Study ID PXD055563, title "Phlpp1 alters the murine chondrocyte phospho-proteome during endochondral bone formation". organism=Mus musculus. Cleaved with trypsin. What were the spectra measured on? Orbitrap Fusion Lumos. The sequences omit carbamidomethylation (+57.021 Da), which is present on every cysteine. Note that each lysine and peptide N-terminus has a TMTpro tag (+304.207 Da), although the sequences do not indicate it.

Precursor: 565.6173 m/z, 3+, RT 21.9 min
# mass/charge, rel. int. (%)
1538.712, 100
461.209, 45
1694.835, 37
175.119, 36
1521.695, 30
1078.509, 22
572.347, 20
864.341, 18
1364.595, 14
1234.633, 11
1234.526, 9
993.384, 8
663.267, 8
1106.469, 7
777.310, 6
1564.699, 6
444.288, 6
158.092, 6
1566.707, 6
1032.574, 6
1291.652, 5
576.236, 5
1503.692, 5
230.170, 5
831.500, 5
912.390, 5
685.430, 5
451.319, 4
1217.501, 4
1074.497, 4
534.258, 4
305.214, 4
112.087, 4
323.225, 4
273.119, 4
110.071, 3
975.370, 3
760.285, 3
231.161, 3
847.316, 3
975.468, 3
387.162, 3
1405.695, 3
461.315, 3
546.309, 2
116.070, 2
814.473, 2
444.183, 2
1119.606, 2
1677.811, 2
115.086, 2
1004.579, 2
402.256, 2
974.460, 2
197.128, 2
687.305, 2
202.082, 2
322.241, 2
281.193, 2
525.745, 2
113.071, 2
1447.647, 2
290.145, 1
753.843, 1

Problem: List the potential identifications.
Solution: RQLESNSDGNDR
Estimated probability: 0.99

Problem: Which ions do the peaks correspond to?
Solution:
112.087 → R-NH3 immonium
158.092 → y(1)-NH3+
175.119 → y(1)+
202.082 → SN internal
231.161 → b(1)++
273.119 → y(2)-NH3+
290.145 → y(2)+
305.214 → cleaved tag
387.162 → y(3)-NH3+
444.183 → y(4)-NH3+
461.209 → y(4)+
461.315 → b(1)+
572.347 → b(2)-NH3+
576.236 → y(5)+
663.267 → y(6)+
685.430 → b(3)-NH3+
760.285 → y(7)-NH3+
777.310 → y(7)+
814.473 → b(4)-NH3+
831.500 → b(4)+
847.316 → y(8)-NH3+
864.341 → y(8)+
975.370 → y(9)-H2O+
993.384 → y(9)+
1004.579 → a(6)+
1032.574 → b(6)+
1106.469 → y(10)+
1119.606 → b(7)+
1217.501 → y(11)-NH3+
1234.526 → y(11)+
1234.633 → b(8)+
1291.652 → b(9)+
1405.695 → b(10)+
1503.692 → b(11)-NH3+
1694.835 → precursor+

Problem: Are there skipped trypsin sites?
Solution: Yes, 1; the enzyme did not cut after R1.

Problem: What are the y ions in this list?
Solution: y1, y2, y4, y5, y6, y7, y8, y9, y10 and y11.